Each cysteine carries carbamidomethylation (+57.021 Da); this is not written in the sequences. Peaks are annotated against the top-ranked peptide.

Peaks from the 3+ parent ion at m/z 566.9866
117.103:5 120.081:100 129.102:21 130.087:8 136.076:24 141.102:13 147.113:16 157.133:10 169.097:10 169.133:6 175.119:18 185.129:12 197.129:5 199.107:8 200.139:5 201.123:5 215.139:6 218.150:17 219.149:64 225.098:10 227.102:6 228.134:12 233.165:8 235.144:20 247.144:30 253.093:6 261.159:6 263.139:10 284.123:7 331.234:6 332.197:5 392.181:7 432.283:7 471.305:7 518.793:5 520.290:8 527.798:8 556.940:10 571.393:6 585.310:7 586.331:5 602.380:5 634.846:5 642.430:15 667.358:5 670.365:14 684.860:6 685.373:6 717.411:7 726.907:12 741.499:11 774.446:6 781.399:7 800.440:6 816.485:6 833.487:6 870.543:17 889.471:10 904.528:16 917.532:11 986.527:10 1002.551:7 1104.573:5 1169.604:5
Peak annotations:
| m/z | ion |
|---|---|
| 147.113 | y1 |
| 218.150 | y2 |
| 331.234 | y3 |
| 432.283 | y4 |
| 717.411 | y7 |
| 816.485 | y8 |
| 917.532 | y9 |
| 527.798 | y10++ |
| 585.310 | y11++ |
| 634.846 | y12++ |
| 670.365 | y13++ |
| 726.907 | y14++ |
| 800.440 | y15++ |
| 247.144 | b2 |
| 684.860 | b13++ |
| 129.102 | y1-H2O |
| 130.087 | y1-NH3 |
| 200.139 | y2-H2O |
| 201.123 | y2-NH3 |
| 518.793 | y10-H2O++ |
| 219.149 | a2 |
| 157.133 | internal-LA-CO |
| 185.129 | internal-LA |
| 197.129 | internal-TL-H2O |
| 215.139 | internal-TL |
| 225.098 | internal-DH-CO |
| 233.165 | internal-FL-CO |
| 253.093 | internal-DH |
| 261.159 | internal-FL |
| 332.197 | internal-FLA |
| 120.081 | imm. F |
Top hit: VFLAVDHTVDAVTLAK (0.99)
Theoretical neutral mass: 1697.9352 Da
Intensity explained: 58%
Backbone bonds with an ion: 13 of 15

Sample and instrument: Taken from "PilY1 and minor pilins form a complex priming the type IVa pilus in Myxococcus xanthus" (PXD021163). This sample is of Myxococcus xanthus DK 1622 origin. enzyme=trypsin. Recorded on Q Exactive.